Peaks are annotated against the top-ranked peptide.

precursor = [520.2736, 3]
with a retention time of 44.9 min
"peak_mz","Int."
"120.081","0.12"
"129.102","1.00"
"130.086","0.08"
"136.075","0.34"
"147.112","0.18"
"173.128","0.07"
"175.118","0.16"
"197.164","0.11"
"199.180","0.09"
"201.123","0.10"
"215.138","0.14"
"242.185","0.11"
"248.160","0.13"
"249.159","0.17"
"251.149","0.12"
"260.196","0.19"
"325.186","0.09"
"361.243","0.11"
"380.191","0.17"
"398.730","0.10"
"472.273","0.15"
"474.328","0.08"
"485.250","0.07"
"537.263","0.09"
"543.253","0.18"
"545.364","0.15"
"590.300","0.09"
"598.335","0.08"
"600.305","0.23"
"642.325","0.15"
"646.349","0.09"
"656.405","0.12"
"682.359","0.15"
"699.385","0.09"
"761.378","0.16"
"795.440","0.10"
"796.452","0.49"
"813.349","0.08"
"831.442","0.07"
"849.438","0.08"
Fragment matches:
147.112	y1
248.160	y2
361.243	y3
474.328	y4
545.364	y5
251.149	b2
380.191	b3
543.253	b4
642.325	b5
129.102	y1-H2O
130.086	y1-NH3
136.075	immonium Y
Sequence: LHEYVEDQALLTK (prob. 0.99)
Mass error: -3.1 ppm | Matched intensity: 43% | Bond coverage: 9 of 12 | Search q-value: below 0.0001 | From protein: Signal recognition particle subunit SRP68 (100123460, A0A7M7GC05) | Location: 493-505 | Order taken from the database: L1-H2, E6-Q8

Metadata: The sample was obtained from Nasonia vitripennis. Proteins were proteolysed with trypsin. Instrument of acquisition: Q Exactive HF.